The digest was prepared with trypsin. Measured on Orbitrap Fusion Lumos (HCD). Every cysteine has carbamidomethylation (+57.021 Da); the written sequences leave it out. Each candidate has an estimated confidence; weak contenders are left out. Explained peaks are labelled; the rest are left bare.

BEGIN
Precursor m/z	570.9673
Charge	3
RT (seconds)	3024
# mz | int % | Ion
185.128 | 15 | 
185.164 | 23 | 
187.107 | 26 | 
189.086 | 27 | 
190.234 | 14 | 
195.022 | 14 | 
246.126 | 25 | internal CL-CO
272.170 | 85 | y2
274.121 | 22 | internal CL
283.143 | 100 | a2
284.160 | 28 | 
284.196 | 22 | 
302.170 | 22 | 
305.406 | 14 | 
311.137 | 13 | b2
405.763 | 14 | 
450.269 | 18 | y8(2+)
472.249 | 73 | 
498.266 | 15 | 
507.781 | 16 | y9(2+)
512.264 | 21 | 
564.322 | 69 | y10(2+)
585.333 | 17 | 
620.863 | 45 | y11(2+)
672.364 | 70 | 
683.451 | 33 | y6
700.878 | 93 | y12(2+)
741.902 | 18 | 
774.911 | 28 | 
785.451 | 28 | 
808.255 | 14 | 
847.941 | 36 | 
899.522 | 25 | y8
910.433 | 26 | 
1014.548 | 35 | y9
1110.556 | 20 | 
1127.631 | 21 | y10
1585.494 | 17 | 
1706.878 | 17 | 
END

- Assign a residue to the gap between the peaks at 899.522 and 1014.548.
  For a gap of 115.026, the match is aspartate (D), with residue mass 115.027.

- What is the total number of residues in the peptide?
  Length: 14 residues.

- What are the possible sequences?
  1) YFCLLDSEGKLLPR 99%
Another precursor seems to contribute: STIVAIPDAKHDVFLSLAEPR (4+, m/z 570.56): 189.09 (b2), 302.17 (b3), 472.25 (y4), 585.33 (y5), 672.36 (y6), 785.45 (y7)